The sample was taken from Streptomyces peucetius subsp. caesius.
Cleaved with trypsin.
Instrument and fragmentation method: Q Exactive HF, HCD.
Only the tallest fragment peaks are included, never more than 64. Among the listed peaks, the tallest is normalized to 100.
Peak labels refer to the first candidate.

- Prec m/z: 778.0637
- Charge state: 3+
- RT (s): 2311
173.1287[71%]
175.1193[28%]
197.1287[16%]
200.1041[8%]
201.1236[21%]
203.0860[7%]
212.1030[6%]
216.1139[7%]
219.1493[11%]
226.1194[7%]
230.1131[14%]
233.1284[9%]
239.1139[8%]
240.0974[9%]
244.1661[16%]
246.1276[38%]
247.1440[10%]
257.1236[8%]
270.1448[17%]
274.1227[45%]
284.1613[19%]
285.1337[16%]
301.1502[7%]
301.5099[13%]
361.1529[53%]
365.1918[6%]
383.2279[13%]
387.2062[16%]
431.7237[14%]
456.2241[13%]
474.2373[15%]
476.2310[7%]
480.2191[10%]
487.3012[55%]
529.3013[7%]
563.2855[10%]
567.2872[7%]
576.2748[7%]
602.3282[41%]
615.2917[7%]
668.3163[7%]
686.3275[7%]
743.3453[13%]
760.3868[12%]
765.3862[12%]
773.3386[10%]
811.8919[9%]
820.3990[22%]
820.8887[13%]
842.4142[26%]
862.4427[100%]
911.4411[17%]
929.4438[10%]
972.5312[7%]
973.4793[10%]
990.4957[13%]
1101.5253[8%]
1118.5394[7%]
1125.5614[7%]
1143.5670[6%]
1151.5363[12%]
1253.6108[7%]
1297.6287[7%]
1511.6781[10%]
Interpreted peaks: y1 +R = 175.1193 | y4 +NVV = 487.3012 | y5 +N(deam) = 602.3282 | y6 +Y = 765.3862 | y7 +P = 862.4427 | y7++ = 431.7237 | y8 +Q = 990.4957 | y9 +Q = 1118.5394 | b2 +FH = 285.1337 | b5 +TQT = 615.2917 | b6 +A = 686.3275 | b7 +G = 743.3453 | b8 +V = 842.4142 | b9 +S = 929.4438 | b11 +LT = 1143.5670 | y8-NH3 = 973.4793 | y9-NH3 = 1101.5253 | b6-H2O = 668.3163 | b9-H2O = 911.4411 | b9-H2O++ = 456.2241 | b11-H2O = 1125.5614 | b11-H2O++ = 563.2855 | internal SL-CO = 173.1287 | internal AQ = 200.1041 | internal SL = 201.1236 | internal TQ-H2O = 212.1030 | internal QP = 226.1194 | internal TQ = 230.1131 | internal HT = 239.1139 | internal QQ = 257.1236 | internal QTA = 301.1502
Rank 1: FHTQTAGVSLTAQQPYN(deam)NVVR, 95%
Elemental formula: C102H158N30O33; Monoisotopic mass: 2331.1608 Da; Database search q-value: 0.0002; Protein match: Methylmalonyl-CoA mutase family protein (OGH68_25270, A0ABY6IBS6); Residues: 319-339; Protein's organism: Streptomyces peucetius; Measured neutral mass: 2331.169 Da